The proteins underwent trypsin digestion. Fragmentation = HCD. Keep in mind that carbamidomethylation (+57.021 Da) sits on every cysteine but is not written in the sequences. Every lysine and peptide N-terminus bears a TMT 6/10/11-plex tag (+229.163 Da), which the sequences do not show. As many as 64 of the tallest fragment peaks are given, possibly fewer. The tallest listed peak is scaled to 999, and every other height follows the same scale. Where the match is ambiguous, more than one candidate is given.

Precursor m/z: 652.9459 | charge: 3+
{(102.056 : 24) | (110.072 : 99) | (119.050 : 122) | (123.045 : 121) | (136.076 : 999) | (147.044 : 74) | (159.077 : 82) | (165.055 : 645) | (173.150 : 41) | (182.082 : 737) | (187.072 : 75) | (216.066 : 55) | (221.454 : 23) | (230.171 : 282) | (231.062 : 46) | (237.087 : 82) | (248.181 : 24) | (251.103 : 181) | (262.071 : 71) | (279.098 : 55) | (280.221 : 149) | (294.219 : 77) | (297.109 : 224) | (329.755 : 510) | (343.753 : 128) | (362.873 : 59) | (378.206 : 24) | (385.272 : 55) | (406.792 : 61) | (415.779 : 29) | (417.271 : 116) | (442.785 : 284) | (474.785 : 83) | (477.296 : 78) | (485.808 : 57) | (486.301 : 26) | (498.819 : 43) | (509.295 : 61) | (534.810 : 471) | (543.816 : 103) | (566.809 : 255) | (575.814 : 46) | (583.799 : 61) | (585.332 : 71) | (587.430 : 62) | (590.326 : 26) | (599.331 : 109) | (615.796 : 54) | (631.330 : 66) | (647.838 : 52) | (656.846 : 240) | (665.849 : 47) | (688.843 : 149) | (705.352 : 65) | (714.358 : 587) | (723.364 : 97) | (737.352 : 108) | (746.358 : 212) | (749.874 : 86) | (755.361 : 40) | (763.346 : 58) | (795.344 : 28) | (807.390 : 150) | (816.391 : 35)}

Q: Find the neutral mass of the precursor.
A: Computed: 1955.816 Da. Method: (m/z − 1.00728) × 3.

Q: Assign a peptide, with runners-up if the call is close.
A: KVM[+15.9949]DS[+79.9663]DEDDADY
Probability: 99%

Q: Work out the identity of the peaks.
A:
m/z 136.076: imm(Y)
m/z 182.082: y1
m/z 230.171: intact tag
m/z 566.809: b6-H3PO4 2+
m/z 297.109: y2
m/z 746.358: b9-H3PO4 2+
m/z 688.843: b8-H3PO4 2+
m/z 343.753: b2 2+
m/z 417.271: b3 2+
m/z 474.785: b4 2+
m/z 294.219: b1 2+
m/z 631.330: b7-H3PO4 2+
m/z 587.430: b1
m/z 509.295: b5-H3PO4 2+
m/z 279.098: y2-H2O
m/z 615.796: b6 2+
m/z 795.344: b9 2+
m/z 102.056: imm(E)

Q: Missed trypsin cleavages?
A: The chain stayed uncut after K1, which makes 1.